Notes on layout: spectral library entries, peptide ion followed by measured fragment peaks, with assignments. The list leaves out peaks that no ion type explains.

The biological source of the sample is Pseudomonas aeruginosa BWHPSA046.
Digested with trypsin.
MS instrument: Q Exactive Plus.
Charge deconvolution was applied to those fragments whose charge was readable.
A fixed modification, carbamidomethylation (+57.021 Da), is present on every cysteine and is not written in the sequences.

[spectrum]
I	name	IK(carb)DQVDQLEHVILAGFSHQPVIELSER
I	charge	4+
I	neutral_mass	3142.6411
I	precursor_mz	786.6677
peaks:
244.092   8 <internal DQ>
268.165   7 <b2-17>
285.192   8 <b2>
604.322   4 <y10^2>
746.409   5 <y6>
915.484   5 <y24^3>
942.525   100 <y8>
948.010   6 <y17^2>
1052.572   6 <y9-18>
1070.587   11 <y9>
1569.800   12 <y14>
1682.892   9 <y15>
1795.970   17 <y16>
2032.090   14 <y18>
2384.258   6 <y21-18>
2517.300   21 <y22>
2726.413   6 <y24-18>
2859.460   77 <y25>
3013.542   15 <y26-17>
Confidence in the match: 0.85